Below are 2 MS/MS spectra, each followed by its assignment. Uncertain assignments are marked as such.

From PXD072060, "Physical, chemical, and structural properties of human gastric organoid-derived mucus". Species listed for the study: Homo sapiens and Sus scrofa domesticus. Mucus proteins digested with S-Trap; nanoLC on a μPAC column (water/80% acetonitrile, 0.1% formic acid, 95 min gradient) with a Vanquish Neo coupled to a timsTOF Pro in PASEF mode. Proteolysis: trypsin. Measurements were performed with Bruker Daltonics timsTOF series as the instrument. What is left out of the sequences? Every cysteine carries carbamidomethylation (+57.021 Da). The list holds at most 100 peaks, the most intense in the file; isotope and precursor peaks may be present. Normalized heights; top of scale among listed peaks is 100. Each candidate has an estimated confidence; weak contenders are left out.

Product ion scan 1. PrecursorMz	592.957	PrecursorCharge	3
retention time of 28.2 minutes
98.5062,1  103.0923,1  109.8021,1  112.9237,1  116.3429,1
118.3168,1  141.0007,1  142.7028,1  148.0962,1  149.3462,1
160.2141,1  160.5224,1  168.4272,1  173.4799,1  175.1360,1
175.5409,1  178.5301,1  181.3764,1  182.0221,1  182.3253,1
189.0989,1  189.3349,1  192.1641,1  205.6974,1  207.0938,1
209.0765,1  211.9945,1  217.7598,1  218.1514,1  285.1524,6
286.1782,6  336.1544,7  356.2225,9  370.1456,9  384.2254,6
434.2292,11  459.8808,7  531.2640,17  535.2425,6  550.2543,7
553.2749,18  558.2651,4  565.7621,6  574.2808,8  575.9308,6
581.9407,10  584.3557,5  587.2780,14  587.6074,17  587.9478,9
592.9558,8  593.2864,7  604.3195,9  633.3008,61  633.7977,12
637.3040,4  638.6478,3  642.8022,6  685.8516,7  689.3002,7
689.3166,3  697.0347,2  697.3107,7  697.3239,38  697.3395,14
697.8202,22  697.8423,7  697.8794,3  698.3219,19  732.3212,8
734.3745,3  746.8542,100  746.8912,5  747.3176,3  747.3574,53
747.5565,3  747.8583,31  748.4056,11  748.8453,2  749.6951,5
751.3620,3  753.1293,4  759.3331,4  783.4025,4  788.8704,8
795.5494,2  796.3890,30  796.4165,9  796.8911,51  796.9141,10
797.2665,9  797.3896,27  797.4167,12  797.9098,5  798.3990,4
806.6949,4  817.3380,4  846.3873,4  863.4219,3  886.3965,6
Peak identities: 604.3195 = y5, 553.2749 = y9(2+), 633.3008 = y10(2+), 697.3239 = y11(2+), 746.8542 = y12(2+), 796.3890 = y13(2+), 531.2640 = y13(3+), 285.1524 = b3, 384.2254 = b4, 759.3331 = b7, 587.2780 = b10(2+), 592.9558 = precursor(3+), 593.2864 = precursor(3+) 13C, 633.7977 = y10(2+) 13C, 697.8202 = y11(2+) 13C, 698.3219 = y11(2+) 13C2, 747.3574 = y12(2+) 13C, 747.8583 = y12(2+) 13C2, 796.8911 = y13(2+) 13C, 797.3896 = y13(2+) 13C2
Match: GQVVQCSREEGLVCR - 99%
Theoretical neutral mass: 1775.8407 Da
Share of listed intensity explained: 61%
Bond coverage: 7 of 14

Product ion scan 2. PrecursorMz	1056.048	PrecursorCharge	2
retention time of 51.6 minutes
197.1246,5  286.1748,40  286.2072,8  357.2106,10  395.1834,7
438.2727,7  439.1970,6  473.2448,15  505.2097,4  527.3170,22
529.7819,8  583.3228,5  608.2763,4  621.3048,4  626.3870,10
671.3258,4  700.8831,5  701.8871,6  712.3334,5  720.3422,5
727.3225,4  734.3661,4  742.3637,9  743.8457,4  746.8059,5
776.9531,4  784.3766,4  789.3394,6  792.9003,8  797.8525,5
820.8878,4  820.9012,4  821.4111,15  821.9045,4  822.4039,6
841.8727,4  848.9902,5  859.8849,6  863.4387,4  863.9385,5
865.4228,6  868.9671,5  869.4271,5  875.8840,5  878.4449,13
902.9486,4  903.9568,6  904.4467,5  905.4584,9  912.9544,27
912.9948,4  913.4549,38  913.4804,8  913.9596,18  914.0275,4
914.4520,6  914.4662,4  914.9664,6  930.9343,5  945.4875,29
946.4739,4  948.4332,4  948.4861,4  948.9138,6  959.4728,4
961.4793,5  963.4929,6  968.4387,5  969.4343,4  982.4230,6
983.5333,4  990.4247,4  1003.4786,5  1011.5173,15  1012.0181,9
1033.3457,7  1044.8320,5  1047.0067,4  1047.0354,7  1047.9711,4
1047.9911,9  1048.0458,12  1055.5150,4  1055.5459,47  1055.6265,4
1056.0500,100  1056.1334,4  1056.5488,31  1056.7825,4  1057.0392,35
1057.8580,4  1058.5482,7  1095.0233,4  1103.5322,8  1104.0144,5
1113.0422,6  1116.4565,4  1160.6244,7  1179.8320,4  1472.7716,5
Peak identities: 286.1748 = y3, 357.2106 = y4, 527.3170 = y6, 626.3870 = y7, 439.1970 = b3, 820.8878 = b14(2+), 912.9544 = b16(2+), 961.4793 = b17(2+), 621.3048 = b5-H2O, 903.9568 = b16-H2O(2+), 904.4467 = b16-NH3(2+), 1047.0354 = precursor-NH3(2+), 913.4549 = b16(2+) 13C, 913.9596 = b16(2+) 13C2, 914.4662 = b16(2+) 13C3
Match: QYFTVFDRANNQVGLAPVA at M+1 - 35%